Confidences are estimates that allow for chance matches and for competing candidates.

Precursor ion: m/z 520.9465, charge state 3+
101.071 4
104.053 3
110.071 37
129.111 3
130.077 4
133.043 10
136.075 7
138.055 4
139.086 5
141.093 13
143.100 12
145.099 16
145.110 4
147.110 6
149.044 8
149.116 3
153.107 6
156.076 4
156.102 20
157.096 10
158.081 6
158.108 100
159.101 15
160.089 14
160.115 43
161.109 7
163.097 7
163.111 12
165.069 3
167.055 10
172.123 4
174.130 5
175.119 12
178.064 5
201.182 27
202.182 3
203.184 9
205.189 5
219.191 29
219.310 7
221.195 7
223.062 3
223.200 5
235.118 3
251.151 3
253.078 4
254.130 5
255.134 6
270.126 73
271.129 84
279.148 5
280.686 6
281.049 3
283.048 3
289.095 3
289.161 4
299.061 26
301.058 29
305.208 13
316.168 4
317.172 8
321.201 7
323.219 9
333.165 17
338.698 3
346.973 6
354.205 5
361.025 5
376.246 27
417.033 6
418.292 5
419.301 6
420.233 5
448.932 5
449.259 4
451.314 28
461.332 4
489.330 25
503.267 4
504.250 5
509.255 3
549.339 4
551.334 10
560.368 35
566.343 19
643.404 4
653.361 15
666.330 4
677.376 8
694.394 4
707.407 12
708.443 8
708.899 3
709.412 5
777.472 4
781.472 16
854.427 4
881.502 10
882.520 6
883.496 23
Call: [iTRAQ8plex]-ALAM[Oxidation]C[Carbamidomethyl]QDK[iTRAQ8plex]
Certainty: good
Formula: C51[13C]14H113N17[15N]2O20S2; Matched intensity: 17%; Cleavages seen: 7 of 7; Protein's organism: Penaeus vannamei; Residues whose order the peaks leave open: none
Fragment assignments: 560.368 b3, 451.314 y1, 376.246 b1, 489.330 b2, 566.343 y2, 305.208 cleaved tag, 707.407 b4, 133.043 immonium C(cam), 677.376 y3-NH3, 854.427 y4, 643.404 b4-CH4SO, 694.394 y3, 461.332 a2, 101.071 immonium Q, 104.053 immonium M, 338.698 y3-H2O 2+

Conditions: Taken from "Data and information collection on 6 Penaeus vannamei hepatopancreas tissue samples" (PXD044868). Origin (species): Penaeus vannamei. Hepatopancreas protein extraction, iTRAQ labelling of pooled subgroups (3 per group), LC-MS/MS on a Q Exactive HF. Experimental condition: material: hepatopancreas; treatment: white spot syndrome virus infection; time: 12 h post infection. Cleaved with trypsin. The spectra were recorded on Q Exactive HF.